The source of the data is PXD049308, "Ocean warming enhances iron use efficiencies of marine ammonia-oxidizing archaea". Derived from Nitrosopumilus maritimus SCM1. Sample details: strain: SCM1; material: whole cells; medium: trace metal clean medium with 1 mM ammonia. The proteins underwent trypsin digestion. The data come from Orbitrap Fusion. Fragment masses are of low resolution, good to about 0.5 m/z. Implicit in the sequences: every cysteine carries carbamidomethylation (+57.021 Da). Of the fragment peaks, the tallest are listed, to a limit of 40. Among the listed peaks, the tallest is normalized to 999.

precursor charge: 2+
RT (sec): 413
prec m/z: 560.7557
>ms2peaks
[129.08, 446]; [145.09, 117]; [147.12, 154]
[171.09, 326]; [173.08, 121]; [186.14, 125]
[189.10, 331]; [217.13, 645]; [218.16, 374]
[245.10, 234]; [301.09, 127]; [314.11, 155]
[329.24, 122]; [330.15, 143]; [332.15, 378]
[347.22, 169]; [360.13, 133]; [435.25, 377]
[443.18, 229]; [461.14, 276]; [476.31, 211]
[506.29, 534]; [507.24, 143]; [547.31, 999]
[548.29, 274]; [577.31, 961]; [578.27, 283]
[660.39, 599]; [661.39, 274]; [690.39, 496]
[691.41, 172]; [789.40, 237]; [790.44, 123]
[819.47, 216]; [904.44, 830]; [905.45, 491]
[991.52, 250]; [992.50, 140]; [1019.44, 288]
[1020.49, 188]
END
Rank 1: TDDEIAEEAK, probability 0.99
Molecular formula: C45H73N11O22
Bond coverage: 8 of 9
Source protein: Myo-inositol-1-phosphate synthase (Nmar_0649, A9A3B6)
Assignments: y1-H2O at 129.08; y1 at 147.12; a2 at 189.10; b2 at 217.13; b3-H2O at 314.11; y3-H2O at 329.24; y3-NH3 at 330.15; b3 at 332.15; y3 at 347.22; b4-H2O at 443.18; b4 at 461.14; y4 at 476.31; y5 at 547.31; y5+i at 548.29; y6 at 660.39; y6+i at 661.39; y7 at 789.40; y7+i at 790.44; y8 at 904.44; y8+i at 905.45; y9 at 1019.44; y9+i at 1020.49